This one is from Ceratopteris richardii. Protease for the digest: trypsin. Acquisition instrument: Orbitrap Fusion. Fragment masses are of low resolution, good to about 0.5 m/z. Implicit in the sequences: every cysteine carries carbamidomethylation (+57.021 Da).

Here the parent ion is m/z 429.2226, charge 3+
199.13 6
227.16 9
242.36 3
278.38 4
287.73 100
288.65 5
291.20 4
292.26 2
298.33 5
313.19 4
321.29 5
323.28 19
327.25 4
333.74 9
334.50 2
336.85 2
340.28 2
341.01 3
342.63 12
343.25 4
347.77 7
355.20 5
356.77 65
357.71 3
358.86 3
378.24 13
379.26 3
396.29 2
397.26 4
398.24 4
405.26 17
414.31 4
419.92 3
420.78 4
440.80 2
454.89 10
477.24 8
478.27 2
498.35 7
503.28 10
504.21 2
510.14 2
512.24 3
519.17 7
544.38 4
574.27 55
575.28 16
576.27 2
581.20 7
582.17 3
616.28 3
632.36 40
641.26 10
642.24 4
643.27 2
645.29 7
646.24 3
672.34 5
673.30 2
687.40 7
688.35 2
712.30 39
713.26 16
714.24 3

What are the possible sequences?
GGHFLEAPVSGSK
ID confidence: 0.99
Not ruled out: -

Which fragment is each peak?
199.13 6 ?
227.16 9 ?
242.36 3 ?
278.38 4 ?
287.73 100 y6 2+
288.65 5 ?
291.20 4 y3
292.26 2 ?
298.33 5 ?
313.19 4 ?
321.29 5 ?
323.28 19 y7 2+
327.25 4 ?
333.74 9 ?
334.50 2 ?
336.85 2 ?
340.28 2 ?
341.01 3 ?
342.63 12 ?
343.25 4 ?
347.77 7 ?
355.20 5 ?
356.77 65 b7 2+
357.71 3 ?
358.86 3 ?
378.24 13 y4
379.26 3 y4 isotope
396.29 2 ?
397.26 4 ?
398.24 4 ?
405.26 17 b8 2+
414.31 4 ?
419.92 3 ?
420.78 4 ?
440.80 2 ?
454.89 10 b9 2+
477.24 8 y5
478.27 2 y5 isotope
498.35 7 ?
503.28 10 ?
504.21 2 ?
510.14 2 ?
512.24 3 b5
519.17 7 ?
544.38 4 ?
574.27 55 y6
575.28 16 y6 isotope
576.27 2 ?
581.20 7 ?
582.17 3 ?
616.28 3 ?
632.36 40 ?
641.26 10 b6
642.24 4 b6 isotope
643.27 2 ?
645.29 7 y7
646.24 3 y7 isotope
672.34 5 ?
673.30 2 ?
687.40 7 ?
688.35 2 ?
712.30 39 b7
713.26 16 b7 isotope
714.24 3 ?